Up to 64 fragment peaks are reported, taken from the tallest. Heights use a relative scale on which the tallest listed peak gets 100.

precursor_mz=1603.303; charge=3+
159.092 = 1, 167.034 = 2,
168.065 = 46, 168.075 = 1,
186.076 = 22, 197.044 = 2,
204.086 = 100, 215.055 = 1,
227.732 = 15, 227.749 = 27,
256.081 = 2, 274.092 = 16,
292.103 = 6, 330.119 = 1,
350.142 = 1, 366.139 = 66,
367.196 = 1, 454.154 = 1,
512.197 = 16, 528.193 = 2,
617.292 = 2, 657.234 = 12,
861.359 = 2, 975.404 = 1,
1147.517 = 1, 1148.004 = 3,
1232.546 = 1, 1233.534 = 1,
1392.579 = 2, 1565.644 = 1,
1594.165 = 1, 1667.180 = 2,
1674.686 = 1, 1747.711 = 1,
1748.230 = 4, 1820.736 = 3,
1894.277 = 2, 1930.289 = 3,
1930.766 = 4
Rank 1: unknown
Measured neutral mass: 4806.887 Da

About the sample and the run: The digestion used trypsin. These are HCD spectra.